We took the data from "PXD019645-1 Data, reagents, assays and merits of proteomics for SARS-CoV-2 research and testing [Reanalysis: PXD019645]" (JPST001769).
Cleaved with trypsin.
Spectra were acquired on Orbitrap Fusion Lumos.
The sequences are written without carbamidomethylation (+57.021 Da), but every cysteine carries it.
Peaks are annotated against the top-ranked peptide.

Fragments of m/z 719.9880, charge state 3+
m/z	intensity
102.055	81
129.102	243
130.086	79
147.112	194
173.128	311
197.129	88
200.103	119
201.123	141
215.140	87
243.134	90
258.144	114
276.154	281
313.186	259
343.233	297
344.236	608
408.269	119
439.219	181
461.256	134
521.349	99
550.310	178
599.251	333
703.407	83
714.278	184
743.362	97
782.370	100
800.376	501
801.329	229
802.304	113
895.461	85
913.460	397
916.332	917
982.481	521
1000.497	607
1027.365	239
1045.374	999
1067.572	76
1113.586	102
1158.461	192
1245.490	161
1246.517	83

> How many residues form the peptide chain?
Length: 19 residues.

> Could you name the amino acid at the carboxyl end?
K, lysine.

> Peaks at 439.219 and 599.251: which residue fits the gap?
With a residue mass of 160.031, cysteine (C) with carbamidomethylation matches the gap of 160.032.

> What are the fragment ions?
y1 (147.11), y2 (276.15), y3 (439.22), y4 (599.25), y5 (714.28), y7 (916.33), y8 (1045.37), y9 (1158.46), y10 (1245.49), b7 (743.36), b8 (800.38), b9 (913.46), b10 (1000.50), b11 (1113.59), y1-H2O (129.10), y1-NH3 (130.09), y2-H2O (258.14), y8-H2O (1027.37), b8-H2O (782.37), b9-H2O (895.46), b10-H2O (982.48), internal-LS-CO (173.13), internal-LS (201.12), internal-LE-CO (215.14), internal-LE (243.13), Imm-E (102.06)

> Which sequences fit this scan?
KPAESETGLSLEDSDCYEK
Certainty: almost certain
Lower-ranked matches: none in contention

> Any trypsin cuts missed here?
No site was missed.

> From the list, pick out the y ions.
y1, y2, y3, y4, y5, y7, y8, y9 and y10.

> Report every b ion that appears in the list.
b7, b8, b9, b10 and b11.